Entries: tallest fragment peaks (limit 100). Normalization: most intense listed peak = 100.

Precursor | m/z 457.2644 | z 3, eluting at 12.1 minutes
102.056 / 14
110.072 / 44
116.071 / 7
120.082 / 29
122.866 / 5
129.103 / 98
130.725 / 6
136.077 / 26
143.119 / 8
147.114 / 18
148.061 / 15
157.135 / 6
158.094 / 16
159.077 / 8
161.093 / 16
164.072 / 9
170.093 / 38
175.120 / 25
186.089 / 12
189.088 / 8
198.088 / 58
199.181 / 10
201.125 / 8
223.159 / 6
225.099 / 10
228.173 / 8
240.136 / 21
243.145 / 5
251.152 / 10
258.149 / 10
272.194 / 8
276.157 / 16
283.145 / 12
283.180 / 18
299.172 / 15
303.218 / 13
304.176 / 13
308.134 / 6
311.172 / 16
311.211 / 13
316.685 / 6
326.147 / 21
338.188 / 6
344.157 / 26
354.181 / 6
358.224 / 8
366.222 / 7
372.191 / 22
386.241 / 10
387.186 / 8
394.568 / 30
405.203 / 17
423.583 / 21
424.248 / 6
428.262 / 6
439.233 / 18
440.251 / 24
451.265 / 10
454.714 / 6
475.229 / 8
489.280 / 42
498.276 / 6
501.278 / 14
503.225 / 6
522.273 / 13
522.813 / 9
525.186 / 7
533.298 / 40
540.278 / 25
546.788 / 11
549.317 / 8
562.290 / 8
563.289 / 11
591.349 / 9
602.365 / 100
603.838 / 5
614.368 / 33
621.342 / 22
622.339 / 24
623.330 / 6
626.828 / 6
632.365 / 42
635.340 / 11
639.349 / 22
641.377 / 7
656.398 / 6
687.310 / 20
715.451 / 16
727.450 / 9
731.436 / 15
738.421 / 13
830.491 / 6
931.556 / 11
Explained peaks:
110.072 immonium H
632.365 y(5)
533.298 y(4)
394.568 y(10)+++
540.278 b(5)
621.342 b(6)-H2O
639.349 b(6)
423.583 y(11)+++
326.147 b(3)
439.233 b(4)
405.203 y(3)
311.172 b(6)-H2O++
161.093 a(2)
276.157 y(2)
731.436 y(6)
148.061 y(1)
102.056 immonium E
738.421 b(7)
522.273 b(5)-H2O
931.556 y(8)
386.241 KEK internal
451.265 prec-H2O+++
258.149 y(2)-H2O
591.349 y(10)++
522.813 y(9)++
387.186 y(3)-H2O
189.088 b(2)
366.222 y(6)++
308.134 b(3)-H2O
830.491 y(7)
316.685 y(5)++
Top candidate: TSHITVVVKEKE
Confidence in the match: 99%
Could also be: none
Modifications: none
Elemental formula: C60H104N16O20
Theoretical neutral mass: 1368.7613 Da
Error: +7.4 ppm
Bonds covered: 11 of 11
Measured neutral mass: 1368.771 Da
Order not shown by the fragments: none

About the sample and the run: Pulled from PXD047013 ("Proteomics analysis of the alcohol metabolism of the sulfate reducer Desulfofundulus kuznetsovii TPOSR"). This sample is of Desulfofundulus sp. TPOSR origin. Recorded for this sample: strain: TPOSR (DSM 110707); genome: GCF_011393055.1; material: cells; treatment: lactate (20 mM) as electron donor; time: mid-exponential phase. Proteins were cut into peptides with trypsin. The instrument was Orbitrap Exploris 480, and the fragmentation method was HCD.